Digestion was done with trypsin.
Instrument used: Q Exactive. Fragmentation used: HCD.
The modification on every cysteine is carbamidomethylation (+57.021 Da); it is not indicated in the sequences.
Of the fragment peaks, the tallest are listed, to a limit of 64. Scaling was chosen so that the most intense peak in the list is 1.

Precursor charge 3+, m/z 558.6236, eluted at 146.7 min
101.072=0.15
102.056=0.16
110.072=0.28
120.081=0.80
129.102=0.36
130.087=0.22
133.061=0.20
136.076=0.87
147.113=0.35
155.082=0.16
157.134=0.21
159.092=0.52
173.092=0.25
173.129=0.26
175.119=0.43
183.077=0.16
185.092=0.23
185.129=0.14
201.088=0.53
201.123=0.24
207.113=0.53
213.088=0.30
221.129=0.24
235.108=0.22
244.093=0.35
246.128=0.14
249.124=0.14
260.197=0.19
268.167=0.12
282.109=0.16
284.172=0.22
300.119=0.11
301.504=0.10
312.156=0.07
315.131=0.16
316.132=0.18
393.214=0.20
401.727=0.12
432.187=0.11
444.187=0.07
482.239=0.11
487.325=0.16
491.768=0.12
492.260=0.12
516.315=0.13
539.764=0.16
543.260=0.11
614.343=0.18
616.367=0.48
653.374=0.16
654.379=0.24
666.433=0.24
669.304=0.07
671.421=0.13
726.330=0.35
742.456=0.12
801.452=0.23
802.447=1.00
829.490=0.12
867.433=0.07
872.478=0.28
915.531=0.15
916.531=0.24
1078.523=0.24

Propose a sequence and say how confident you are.
DPSFPDVSYGVLIHK
How sure: 0.99

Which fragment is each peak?
y1 = 147.113, y2 = 284.172, y6 = 666.433, y7 = 829.490, y8 = 916.531, y11++ = 614.343, b2 = 213.088, b3 = 300.119, y1-H2O = 129.102, y1-NH3 = 130.087, b3-H2O = 282.109, a2 = 185.092, internal-PDV = 312.156, immonium H = 110.072, immonium F = 120.081, immonium Y = 136.076

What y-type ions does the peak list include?
y1, y2, y6, y7, y8 and y11.

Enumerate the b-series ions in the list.
b2 and b3.

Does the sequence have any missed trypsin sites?
None present.